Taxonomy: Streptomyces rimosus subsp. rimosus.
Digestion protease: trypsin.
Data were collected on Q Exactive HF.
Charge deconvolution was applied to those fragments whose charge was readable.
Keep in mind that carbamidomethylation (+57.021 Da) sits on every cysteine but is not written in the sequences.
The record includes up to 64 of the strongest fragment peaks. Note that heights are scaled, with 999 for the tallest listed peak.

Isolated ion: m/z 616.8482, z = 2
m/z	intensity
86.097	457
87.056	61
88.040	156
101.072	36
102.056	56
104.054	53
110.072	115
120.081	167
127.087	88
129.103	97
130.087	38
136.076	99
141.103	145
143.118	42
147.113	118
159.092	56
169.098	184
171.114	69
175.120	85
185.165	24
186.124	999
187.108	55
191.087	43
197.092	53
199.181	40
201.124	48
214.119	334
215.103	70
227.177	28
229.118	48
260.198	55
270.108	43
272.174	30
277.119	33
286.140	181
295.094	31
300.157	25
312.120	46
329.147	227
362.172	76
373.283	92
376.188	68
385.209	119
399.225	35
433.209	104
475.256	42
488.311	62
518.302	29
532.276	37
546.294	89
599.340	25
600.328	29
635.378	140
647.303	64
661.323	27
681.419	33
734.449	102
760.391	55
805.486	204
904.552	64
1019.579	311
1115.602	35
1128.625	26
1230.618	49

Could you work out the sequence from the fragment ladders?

The precursor at m/z 616.8482, charge 2+, has a neutral mass of 1231.682 Da.

The y series is read from the C-terminus and starts from water plus a proton (19.018):
y1 147.113: +128.095 = K
y2 260.198: +113.085 = L/I
y3 373.283: +113.085 = L/I
y4 488.311: +115.028 = D
y5 635.378: +147.067 = F
y6 734.449: +99.071 = V
y7 805.486: +71.037 = A
y8 904.552: +99.066 = V
y9 1019.579: +115.027 = D
Delta (MH+ - last y): 213.11 = a gap that fits G + R, or N + V (order open)

b ladder from the N-terminus, baseline proton = 1.007:
b2 214.119: +213.112 = a gap that fits G + R, or N + V (order open)
b3 329.147: +115.028 = D

Together the steps give [213.112]DVAVFDLLK, with each open stretch written as its mass. Leu and Ile weigh the same, so both are written L.

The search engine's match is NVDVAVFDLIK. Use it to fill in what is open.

213.112: NV, 213.111 by calculation
The whole peptide comes to 1231.681 Da, against 1231.682 measured.

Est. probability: 99%
Fragment assignments: 186.124 -> a2; 86.097 -> immonium L/I; 214.119 -> b2; 1019.579 -> y9; 329.147 -> b3; 805.486 -> y7; 286.140 -> internal DVA; 120.081 -> immonium F; 88.040 -> immonium D; 635.378 -> y5; 385.209 -> internal VDVA; 147.113 -> y1; 433.209 -> internal AVFD; 734.449 -> y6; 129.103 -> y1-H2O; 373.283 -> y3; 362.172 -> internal VFD; 215.103 -> internal VD; 171.114 -> internal VA; 376.188 -> internal FDL; 904.552 -> y8; 488.311 -> y4; 87.056 -> a1; 260.198 -> y2; 187.108 -> internal VD-CO; 197.092 -> b2-NH3; 201.124 -> internal DL-CO; 229.118 -> internal DL; 312.120 -> b3-NH3; 143.118 -> internal VA-CO; 475.256 -> internal VFDL; 199.181 -> internal LI-CO; 130.087 -> y1-NH3; 227.177 -> internal LI